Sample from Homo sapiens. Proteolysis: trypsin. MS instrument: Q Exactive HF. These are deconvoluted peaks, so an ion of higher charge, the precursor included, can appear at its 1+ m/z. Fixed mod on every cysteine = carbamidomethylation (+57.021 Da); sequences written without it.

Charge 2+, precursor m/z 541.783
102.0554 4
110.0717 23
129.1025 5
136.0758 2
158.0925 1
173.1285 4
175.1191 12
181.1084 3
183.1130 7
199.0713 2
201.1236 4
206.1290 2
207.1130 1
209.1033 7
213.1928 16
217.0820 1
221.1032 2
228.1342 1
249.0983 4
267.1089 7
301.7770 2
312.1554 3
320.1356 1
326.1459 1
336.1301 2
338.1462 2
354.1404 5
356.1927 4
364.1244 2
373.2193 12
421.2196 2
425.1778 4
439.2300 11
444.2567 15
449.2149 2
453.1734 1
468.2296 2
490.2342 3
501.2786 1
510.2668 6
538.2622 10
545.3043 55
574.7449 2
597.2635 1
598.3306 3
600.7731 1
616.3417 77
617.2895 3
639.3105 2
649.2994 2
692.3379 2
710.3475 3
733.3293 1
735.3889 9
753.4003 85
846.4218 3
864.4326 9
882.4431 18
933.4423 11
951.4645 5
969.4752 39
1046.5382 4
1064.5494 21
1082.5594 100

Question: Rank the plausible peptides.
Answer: LSEHATAPTR 0.99

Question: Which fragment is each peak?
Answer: immonium E 102.0554, immonium H 110.0717, y(1)-NH3 158.0925, a(2) 173.1285, y(1) 175.1191, internal HA-CO 181.1084, b(2)-H2O 183.1130, internal SE-H2O 199.0713, b(2) 201.1236, internal HA 209.1033, internal SE 217.0820, internal EH-H2O 249.0983, internal EH 267.1089, b(3)-H2O 312.1554, internal EHA-H2O 320.1356, internal SEH-H2O 336.1301, internal EHA 338.1462, internal SEH 354.1404, y(3)-NH3 356.1927, y(3) 373.2193, internal SEHA 425.1778, y(4) 444.2567, b(4)-H2O 449.2149, a(5) 510.2668, b(5) 538.2622, y(5) 545.3043, y(6)-H2O 598.3306, y(6) 616.3417, b(6) 639.3105, b(7)-H2O 692.3379, b(7) 710.3475, y(7)-H2O 735.3889, y(7) 753.4003, y(8)-H2O 864.4326, y(8) 882.4431, y(9)-H2O 951.4645, y(9) 969.4752, precursor 1082.5594

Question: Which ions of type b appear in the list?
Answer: b2, b5, b6 and b7.

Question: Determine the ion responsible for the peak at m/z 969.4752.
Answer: That's y(9) at m/z 969.4752, in other words the last 9 residues (SEHATAPTR), charge 1+.

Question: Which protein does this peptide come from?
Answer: Deoxyuridine 5'-triphosphate nucleotidohydrolase, mitochondrial (DUT, P33316), residues 119 to 128.